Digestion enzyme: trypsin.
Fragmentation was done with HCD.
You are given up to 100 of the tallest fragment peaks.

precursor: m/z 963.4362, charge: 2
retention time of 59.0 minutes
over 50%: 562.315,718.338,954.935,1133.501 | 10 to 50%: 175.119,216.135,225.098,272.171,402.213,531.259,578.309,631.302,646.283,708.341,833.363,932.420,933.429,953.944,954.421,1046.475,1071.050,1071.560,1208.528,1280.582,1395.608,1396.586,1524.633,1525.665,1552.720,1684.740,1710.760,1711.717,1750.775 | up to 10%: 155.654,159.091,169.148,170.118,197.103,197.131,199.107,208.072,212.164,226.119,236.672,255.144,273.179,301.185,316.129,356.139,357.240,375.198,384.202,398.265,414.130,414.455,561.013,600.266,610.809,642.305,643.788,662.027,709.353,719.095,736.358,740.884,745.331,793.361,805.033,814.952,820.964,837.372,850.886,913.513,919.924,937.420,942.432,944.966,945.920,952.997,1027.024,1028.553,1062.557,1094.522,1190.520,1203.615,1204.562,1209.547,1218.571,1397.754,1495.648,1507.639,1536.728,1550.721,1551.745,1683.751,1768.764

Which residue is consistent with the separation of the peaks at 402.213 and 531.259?
Gap: 129.046 | Match: glutamate (E) | Residue mass: 129.043

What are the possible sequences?
SKWEDFSNVDSPMMPR
Match probability: 90%
Alternatives: nothing close

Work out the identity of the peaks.
718.338 → y6+
954.935 → p-NH3++
1133.501 → y10+
1280.582 → y11+
1395.608 → y12+
1524.633 → y13+
954.421 → p-H2O++
833.363 → y7+
175.119 → y1+
631.302 → y5+
1046.475 → y9+
272.171 → y2+
216.135 → b2+
1208.528 → b10+
646.283 → b5+
933.429 → y8+ iso1
402.213 → b3+
932.420 → y8+
531.259 → b4+
919.924 → y15++
159.091 → imm. W
1190.520 → b10-H2O+
316.129 → internal WE
255.144 → y2-NH3+
1507.639 → y13-NH3+
793.361 → b6+
384.202 → b3-H2O+
199.107 → b2-NH3+

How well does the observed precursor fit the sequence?
Computed m/z 963.4297, giving +6.8 ppm error.

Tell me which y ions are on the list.
y1, y2, y5, y6, y7, y8, y9, y10, y11, y12, y13 and y15.